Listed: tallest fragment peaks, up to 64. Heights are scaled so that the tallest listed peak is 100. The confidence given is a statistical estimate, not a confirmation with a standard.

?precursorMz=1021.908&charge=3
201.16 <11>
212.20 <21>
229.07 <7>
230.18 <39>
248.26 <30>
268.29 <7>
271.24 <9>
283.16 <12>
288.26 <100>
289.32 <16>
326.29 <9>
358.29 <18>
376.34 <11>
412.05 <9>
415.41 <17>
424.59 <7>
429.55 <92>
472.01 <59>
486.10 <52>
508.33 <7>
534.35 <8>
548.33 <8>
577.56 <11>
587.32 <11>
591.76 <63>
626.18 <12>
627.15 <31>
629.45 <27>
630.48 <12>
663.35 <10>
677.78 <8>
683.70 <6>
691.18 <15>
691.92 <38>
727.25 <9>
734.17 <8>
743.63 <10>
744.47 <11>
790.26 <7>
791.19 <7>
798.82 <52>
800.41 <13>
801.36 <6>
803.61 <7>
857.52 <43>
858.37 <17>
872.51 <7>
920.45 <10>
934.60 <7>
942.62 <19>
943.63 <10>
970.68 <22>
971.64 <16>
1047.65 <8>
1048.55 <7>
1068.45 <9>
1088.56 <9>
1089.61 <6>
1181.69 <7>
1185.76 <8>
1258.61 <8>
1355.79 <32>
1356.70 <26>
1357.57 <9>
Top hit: [TMT6plex]-K[TMT6plex]GVNLPNAEVDLPGLSEQDLLDLR, confident
Backbone bonds with an ion: 15 of 23 | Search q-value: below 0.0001 | Protein: Pyruvate kinase PKLR (Pklr, P53657) | Protein positions: 250-273 | Stretches of unproven order: G2-V3, E9-D11, G14-L15, S16-E17, L20-D22, L23-R24
Peaks accounted for:
| m/z | ion |
|---|---|
| 288.26 | y2 |
| 629.45 | y5 |
| 744.47 | y6 |
| 872.51 | y7 |
| 1088.56 | y9 |
| 1258.61 | y11 |
| 1355.79 | y12 |
| 1047.65 | y19^2 |
| 587.32 | b1 |
| 743.63 | b3 |
| 857.52 | b4 |
| 429.55 | b4^2 |
| 970.68 | b5 |
| 486.10 | b5^2 |
| 534.35 | b6^2 |
| 1181.69 | b7 |
| 591.76 | b7^2 |
| 627.15 | b8^2 |
| 798.82 | b11^2 |
| 271.24 | y2-NH3 |
| 630.48 | y5 M+1 |
| 858.37 | b4 M+1 |
| 971.64 | b5 M+1 |
| 1089.61 | y9 M+1 |
| 1356.70 | y12 M+1 |

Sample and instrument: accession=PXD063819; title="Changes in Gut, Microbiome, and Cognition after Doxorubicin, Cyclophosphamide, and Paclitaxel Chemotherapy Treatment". Organism of origin: Mus musculus. Mice were treated with chemotherapy (doxorubicin, cyclophosphamide and paclitaxel) to relate intestinal inflammation, gut microbiome changes and cognitive changes. Proteins were quantified in one TMT multiplex combining treated and control samples, split into basic-pH super-fractions. The digestion used trypsin. The spectra were recorded on Orbitrap Eclipse. Fragment m/z values are accurate only to about 0.5.